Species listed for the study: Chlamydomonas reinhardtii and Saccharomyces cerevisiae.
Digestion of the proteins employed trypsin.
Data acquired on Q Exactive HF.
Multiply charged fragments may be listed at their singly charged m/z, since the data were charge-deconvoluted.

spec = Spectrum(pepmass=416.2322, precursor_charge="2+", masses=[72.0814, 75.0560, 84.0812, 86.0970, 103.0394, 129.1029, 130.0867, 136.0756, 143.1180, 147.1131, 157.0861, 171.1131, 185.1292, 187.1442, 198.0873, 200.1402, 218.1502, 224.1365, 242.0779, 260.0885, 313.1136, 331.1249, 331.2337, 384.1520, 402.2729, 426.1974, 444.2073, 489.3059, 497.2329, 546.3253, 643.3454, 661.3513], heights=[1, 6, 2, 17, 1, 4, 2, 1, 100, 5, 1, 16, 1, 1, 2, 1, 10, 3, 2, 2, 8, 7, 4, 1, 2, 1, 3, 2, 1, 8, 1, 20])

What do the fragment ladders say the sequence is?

The neutral mass is 830.450 Da for the 2+ precursor at m/z 416.2322.

We read the y series from the C-terminus, starting from water plus a proton (19.018):
y1 147.1131: +128.0953 = K
y2 218.1502: +71.0371 = A
y3 331.2337: +113.0835 = L/I
y4 402.2729: +71.0392 = A
y5 489.3059: +87.0330 = S
y6 546.3253: +57.0194 = G
y7 661.3513: +115.0260 = D
Last y ion to MH+: 170.11 = a gap (could be A + V, or G + L/I, in either order)

Putting the steps together: <gap 170.11>DGSALAK. This is not a full sequence. Each L may be isoleucine.

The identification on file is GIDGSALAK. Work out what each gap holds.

GI accounts for the 170.11 gap (calc. 170.106).
Whole peptide: calculated 830.450 Da, measured 830.450.

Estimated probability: 0.99
Peak labels: a2 143.1180; y7 661.3513; L/I immonium 86.0970; b2 171.1131; y2 218.1502; y6 546.3253; int. DGSA 331.1249; y1 147.1131; y3 331.2337; y1-H2O 129.1029; int. DGS 260.0885; int. DGS-H2O 242.0779; y4 402.2729; y1-NH3 130.0867; K-NH3 immonium 84.0812; y5 489.3059; y2-H2O 200.1402; y7-H2O 643.3454; int. AL 185.1292